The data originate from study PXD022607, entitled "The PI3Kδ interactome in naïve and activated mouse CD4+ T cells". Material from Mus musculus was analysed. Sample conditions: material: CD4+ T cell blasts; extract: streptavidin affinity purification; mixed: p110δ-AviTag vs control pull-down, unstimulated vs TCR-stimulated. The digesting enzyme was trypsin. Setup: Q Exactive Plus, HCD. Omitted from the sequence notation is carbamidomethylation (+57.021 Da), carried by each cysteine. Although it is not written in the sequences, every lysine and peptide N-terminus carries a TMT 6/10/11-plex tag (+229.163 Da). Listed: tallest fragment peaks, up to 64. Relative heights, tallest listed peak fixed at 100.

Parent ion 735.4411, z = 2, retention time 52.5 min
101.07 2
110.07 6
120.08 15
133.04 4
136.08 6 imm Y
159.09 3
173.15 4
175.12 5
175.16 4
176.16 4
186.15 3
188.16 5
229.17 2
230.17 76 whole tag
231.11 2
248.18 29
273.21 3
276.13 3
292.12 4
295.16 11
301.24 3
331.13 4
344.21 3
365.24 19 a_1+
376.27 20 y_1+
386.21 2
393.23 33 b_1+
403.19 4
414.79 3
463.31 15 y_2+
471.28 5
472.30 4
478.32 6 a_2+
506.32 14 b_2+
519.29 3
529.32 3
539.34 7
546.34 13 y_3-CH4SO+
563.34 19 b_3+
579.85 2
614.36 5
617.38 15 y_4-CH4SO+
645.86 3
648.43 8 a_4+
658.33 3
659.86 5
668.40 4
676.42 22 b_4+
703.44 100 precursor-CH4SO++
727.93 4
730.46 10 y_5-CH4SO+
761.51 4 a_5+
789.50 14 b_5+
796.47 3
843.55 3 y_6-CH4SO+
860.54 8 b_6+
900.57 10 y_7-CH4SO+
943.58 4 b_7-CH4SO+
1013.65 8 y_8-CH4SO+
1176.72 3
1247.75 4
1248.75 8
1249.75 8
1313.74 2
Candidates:
1. YLGLLAM[+15.9949]SK (near certain)
PTMs: oxidation on M7 | Precursor mass error: -3.6 ppm | Share of listed intensity explained: 67% | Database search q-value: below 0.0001 | Protein: AP-3 complex subunit delta-1 (Ap3d1, O54774) | Precursor neutral mass: 1468.868 Da